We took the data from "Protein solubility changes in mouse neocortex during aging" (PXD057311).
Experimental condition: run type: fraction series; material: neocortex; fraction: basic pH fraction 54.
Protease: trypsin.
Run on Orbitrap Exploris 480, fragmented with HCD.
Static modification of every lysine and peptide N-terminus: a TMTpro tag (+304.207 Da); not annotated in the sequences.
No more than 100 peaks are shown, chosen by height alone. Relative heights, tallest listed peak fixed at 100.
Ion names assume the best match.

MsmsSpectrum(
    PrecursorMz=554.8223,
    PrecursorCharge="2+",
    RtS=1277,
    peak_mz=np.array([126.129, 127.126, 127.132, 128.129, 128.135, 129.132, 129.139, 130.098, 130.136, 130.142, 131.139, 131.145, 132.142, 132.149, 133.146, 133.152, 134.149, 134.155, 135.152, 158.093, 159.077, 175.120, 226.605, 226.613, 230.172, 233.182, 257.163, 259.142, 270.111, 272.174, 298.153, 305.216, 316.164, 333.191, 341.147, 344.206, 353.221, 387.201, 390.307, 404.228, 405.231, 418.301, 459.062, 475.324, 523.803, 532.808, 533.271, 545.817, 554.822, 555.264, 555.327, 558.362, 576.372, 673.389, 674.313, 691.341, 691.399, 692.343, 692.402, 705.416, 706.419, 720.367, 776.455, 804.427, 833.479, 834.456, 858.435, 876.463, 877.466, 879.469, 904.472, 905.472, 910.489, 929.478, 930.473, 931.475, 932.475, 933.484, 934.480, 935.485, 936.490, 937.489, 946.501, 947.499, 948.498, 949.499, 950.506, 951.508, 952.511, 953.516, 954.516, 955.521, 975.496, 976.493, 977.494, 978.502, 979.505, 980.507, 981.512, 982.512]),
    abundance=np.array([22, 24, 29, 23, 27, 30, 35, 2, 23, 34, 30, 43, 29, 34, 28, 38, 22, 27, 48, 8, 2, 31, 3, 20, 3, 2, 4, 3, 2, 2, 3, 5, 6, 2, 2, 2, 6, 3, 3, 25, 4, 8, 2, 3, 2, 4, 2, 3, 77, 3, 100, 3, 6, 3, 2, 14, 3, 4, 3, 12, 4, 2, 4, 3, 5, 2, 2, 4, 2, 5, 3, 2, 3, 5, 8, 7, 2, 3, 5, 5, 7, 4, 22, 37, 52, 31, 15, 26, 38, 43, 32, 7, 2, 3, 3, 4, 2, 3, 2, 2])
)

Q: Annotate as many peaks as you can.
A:
mz,ion
175.120,y1 +R
333.191,y3 +GT
404.228,y4 +A
533.271,y5 +E
691.341,y7 +GT
418.301,b1 +I
475.324,b2 +G
576.372,b3 +T
705.416,b4 +E
776.455,b5 +A
833.479,b6 +G
158.093,y1-17
259.142,y2-17
316.164,y3-17
387.201,y4-17
674.313,y7-17
558.362,b3-18
390.307,a1
545.817,prec-18(2+)
554.822,prec(2+)
305.216,tag ion
126.129,reporter ion
127.126,reporter ion
127.132,reporter ion
128.129,reporter ion
128.135,reporter ion
129.132,reporter ion
129.139,reporter ion
130.136,reporter ion
130.142,reporter ion
131.139,reporter ion
131.145,reporter ion
132.142,reporter ion
132.149,reporter ion
133.146,reporter ion
133.152,reporter ion
134.149,reporter ion
134.155,reporter ion
135.152,reporter ion
405.231,y4 isotope
555.327,prec(2+) isotope
692.343,y7 isotope
706.419,b4 isotope

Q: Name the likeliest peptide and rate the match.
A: IGTEAGTR 0.99

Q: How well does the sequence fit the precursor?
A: m/z (calc) = 554.8177; error = +8.3 ppm.

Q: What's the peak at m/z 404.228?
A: That's y4 at m/z 404.228, in other words the last 4 residues (AGTR), charge 1+.